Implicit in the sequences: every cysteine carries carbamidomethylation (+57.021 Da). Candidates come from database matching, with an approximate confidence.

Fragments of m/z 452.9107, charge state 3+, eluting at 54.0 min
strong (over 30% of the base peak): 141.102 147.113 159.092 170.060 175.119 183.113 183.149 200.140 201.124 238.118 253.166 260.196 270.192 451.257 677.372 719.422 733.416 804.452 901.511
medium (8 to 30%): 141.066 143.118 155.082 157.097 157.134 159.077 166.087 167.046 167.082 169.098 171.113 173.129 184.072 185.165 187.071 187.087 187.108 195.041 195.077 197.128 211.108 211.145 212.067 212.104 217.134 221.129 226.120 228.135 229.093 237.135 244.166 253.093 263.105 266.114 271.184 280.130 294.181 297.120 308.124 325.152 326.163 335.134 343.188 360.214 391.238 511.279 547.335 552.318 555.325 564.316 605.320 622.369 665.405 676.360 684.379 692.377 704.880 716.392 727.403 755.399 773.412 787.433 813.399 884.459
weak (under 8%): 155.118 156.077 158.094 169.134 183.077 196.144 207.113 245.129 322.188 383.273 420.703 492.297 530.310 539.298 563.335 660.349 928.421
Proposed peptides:
* NNLNPAWRPFK, 99%
Modified residues: none; Chemical formula: C63H93N19O15; Precursor error: +0.3 ppm; Matched intensity: 30%; Backbone bonds with an ion: 8 of 10; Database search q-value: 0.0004; Measured neutral mass: 1355.710 Da; Order taken from the database: L3-N4
Ions assigned:
  159.092 W immonium
  147.113 y1
  804.452 y6
  733.416 y5
  451.257 y7++
  901.511 y7
  511.279 int(PAWR)
  212.067 b2-NH3
  229.093 b2
  391.238 y3
  547.335 y4
  755.399 int(PAWRPF)
  787.433 y6-NH3
  716.392 y5-NH3
  325.152 b3-NH3
  294.181 y2
  530.310 y4-NH3

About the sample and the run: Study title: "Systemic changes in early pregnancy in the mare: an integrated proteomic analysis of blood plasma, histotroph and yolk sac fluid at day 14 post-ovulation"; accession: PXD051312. Sample organism: Equus caballus. The study examines systemic proteome changes in early equine pregnancy by comparing blood plasma from pregnant and non-pregnant Thoroughbred mares at day 14 after ovulation. Plasma results were aligned with proteomes of uterine fluid (histotroph) and conceptus yolk sac fluid from 14-day pregnant mares. The protease used was trypsin. Method used for fragmentation: HCD.